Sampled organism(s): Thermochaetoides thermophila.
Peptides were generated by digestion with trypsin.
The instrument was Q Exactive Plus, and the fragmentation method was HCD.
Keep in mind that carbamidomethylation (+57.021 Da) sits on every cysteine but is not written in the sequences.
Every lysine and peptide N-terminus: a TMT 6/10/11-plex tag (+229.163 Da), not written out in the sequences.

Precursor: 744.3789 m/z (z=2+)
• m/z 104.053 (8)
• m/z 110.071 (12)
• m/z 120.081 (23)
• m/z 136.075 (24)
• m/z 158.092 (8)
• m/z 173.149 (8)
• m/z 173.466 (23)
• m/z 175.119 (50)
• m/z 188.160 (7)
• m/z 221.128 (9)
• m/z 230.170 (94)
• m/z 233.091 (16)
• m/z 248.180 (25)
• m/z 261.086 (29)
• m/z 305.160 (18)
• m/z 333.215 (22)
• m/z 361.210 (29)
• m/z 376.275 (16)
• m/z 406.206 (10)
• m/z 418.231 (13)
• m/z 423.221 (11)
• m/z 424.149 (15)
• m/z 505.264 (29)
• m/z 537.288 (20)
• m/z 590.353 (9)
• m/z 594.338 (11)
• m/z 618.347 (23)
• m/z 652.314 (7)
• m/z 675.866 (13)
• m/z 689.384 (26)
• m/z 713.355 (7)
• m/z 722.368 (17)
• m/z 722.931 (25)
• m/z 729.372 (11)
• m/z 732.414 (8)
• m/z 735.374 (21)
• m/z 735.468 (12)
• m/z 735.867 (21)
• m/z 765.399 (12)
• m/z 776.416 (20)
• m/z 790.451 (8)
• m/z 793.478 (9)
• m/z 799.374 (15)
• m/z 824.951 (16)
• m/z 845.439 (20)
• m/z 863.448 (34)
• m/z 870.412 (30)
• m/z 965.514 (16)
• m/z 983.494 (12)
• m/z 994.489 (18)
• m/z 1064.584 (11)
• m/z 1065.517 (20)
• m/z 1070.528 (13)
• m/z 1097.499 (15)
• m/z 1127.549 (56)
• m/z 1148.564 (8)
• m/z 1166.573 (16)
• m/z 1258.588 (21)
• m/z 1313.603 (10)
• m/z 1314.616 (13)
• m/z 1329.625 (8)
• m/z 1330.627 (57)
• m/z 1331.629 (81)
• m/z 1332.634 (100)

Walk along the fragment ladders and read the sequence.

Neutral mass 1486.743 Da (precursor m/z 744.3789, 2+).

Series: y; read from: C-terminus; start: water plus a proton (19.018):
y1 175.119: +156.101 = R
y? 799.374: +624.255 = residues not identified by this step
y? 870.412: +71.038 = A
y? 983.494: +113.082 = L/I
y? 1070.528: +87.034 = S
y? 1127.549: +57.021 = G
Last y ion to MH+: 360.20 = M with the terminal +229.16

In the b series, reading runs from the N-terminus and begins at a proton (1.007):
b1 361.210: +360.203 = M with the terminal +229.16
b2 418.231: +57.021 = G
b3 505.264: +87.033 = S
b4 618.347: +113.083 = L/I
b5 689.384: +71.037 = A
b6 776.416: +87.032 = S
b7 863.448: +87.032 = S
b8 994.489: +131.041 = M
b9 1065.517: +71.028 = A
b10 1166.573: +101.056 = T
Difference between MH+ less water and the last b ion: 303.17 = perhaps F + R (order unknown)

Between the cleavages of b 1166.573 and y 175.119, by the precursor mass: 147.07 = F

Record: peptide MGSIASSMATFR, matched; mass 1486.748 Da, calculated. Caveat: nothing in these steps tells L from I.

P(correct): 0.99
Matched peaks:
* 230.17 = tag ion
* 1127.55 = y11
* 175.12 = y1
* 863.45 = b7
* 870.41 = y8
* 361.21 = b1
* 505.26 = b3
* 689.38 = b5
* 618.35 = b4
* 120.08 = imm(F)
* 333.22 = a1
* 735.37 = prec-H2O^2
* 735.87 = prec-NH3^2
* 845.44 = b7-H2O
* 776.42 = b6
* 1065.52 = b9
* 994.49 = b8
* 305.16 = y2-NH3
* 1166.57 = b10
* 799.37 = y7
* 418.23 = b2
* 1070.53 = y10
* 983.49 = y9
* 406.21 = y3-NH3
* 590.35 = a4
* 158.09 = y1-NH3
* 104.05 = imm(M)
* 1148.56 = b10-H2O